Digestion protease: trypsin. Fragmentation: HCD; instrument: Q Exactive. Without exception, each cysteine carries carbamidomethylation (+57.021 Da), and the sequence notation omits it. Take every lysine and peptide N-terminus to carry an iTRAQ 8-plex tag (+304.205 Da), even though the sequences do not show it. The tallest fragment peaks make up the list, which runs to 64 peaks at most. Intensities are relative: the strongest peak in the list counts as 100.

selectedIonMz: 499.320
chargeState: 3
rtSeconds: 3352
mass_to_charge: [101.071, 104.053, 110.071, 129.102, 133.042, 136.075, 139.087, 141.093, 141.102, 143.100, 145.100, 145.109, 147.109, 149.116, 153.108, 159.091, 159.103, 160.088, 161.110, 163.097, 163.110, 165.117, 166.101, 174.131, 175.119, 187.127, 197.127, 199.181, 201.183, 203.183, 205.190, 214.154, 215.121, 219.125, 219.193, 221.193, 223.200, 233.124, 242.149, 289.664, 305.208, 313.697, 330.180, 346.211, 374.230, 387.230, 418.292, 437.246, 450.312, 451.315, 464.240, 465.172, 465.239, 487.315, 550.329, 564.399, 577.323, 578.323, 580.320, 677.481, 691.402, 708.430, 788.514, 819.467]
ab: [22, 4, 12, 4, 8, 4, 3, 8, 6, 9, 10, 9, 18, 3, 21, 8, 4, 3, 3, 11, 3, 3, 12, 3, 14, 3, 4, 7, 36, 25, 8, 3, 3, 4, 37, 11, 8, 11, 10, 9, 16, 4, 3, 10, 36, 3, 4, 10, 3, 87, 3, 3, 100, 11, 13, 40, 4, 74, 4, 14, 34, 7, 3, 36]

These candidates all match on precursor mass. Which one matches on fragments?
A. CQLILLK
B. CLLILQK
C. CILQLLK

Option: C; peptide: CILQLLK.

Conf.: confident
Explained peaks: 101.071 imm. Q; 133.042 imm. C(cam); 214.154 int(LQ-CO); 242.149 int(LQ); 305.208 whole tag; 437.246 a(1); 451.315 y(1); 465.239 b(1); 550.329 a(2); 564.399 y(2); 578.323 b(2); 677.481 y(3); 691.402 b(3); 788.514 y(4)-NH3; 819.467 b(4)